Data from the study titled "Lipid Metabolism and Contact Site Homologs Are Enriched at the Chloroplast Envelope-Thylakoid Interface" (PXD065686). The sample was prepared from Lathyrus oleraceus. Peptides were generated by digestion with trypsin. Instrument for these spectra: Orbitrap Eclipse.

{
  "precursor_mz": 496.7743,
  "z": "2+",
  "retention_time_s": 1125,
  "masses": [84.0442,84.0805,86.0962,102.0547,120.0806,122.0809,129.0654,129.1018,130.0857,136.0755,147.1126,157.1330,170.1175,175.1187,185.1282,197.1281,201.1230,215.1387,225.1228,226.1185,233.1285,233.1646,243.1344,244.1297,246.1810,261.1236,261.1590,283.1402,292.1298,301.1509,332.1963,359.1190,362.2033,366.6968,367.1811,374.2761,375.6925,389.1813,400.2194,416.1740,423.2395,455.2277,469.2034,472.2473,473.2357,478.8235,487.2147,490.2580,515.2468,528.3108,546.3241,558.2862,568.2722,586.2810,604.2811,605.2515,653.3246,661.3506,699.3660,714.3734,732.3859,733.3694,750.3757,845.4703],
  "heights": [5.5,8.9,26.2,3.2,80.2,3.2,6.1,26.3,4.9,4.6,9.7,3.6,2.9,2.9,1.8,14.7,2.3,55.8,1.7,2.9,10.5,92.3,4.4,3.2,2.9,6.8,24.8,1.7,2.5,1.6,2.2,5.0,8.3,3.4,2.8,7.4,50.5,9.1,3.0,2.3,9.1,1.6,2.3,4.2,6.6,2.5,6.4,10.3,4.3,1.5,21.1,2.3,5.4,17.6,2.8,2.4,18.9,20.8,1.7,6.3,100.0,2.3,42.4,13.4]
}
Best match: FLADGDKVK - confident
Mods: none | Elemental formula: C45H73N11O14 | Precursor error: +0.2 ppm | Share of listed intensity explained: 59% | From protein: Translation initiation factor IF-3 (KIW84_040294, A0A9D5APJ7) | Residues: 178-186 | Protein's organism: Pisum sativum
Assignments: [(84.08, "immonium K-NH3"), (86.10, "immonium L/I"), (120.08, "immonium F"), (129.10, "y1-H2O"), (130.09, "y1-NH3"), (147.11, "y1"), (157.13, "internal-LA-CO"), (185.13, "internal-LA"), (233.16, "a2"), (244.13, "internal-DK"), (246.18, "y2"), (261.16, "b2"), (301.15, "internal-GDK"), (332.20, "b3"), (359.12, "internal-ADGD"), (366.70, "y7^2"), (374.28, "y3"), (400.22, "internal-GDKV"), (416.17, "internal-DGDK"), (423.24, "y8^2"), (528.31, "y5-H2O"), (546.32, "y5"), (661.35, "y6"), (714.37, "y7-H2O"), (732.39, "y7"), (845.47, "y8")]
Likely co-fragmented peptide: EIPYQTNK/2 at m/z 496.76, with b2 243.13, y3 362.20, y4 490.26, y5 653.32, y6 750.38